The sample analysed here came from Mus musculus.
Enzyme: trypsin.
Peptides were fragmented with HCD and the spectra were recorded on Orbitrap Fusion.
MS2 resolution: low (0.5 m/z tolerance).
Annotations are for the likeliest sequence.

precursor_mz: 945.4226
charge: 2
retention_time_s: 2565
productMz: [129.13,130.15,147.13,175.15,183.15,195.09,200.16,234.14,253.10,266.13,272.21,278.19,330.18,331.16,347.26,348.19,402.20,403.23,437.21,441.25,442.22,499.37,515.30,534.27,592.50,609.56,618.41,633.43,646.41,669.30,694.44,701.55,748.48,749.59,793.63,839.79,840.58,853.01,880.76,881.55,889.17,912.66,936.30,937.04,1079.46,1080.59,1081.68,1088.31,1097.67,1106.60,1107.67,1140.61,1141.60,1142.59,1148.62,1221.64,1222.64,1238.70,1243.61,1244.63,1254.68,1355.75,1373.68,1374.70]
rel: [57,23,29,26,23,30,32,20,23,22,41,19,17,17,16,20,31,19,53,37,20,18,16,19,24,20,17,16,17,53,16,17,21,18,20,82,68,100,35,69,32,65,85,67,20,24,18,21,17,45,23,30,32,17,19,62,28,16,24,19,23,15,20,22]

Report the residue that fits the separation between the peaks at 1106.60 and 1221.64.
A difference of 115.04 is observed; it matches aspartate (D), residue mass 115.03.

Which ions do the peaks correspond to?
147.13,y1+
234.14,y2+
347.26,y3+
1106.60,y10+
1221.64,y11+
195.09,b2+
266.13,b3+
437.21,b5+
534.27,b6+
669.30,b7+
441.25,b9++
129.13,y1-H2O+
330.18,y3-NH3+
646.41,y6-H2O+
1079.46,b11-H2O+
936.30,prec-H2O++
1107.67,y10+ iso1
1222.64,y11+ iso1

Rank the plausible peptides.
GHAGNPC(diox)DPTDEGIFISK
Estimated probability: 0.90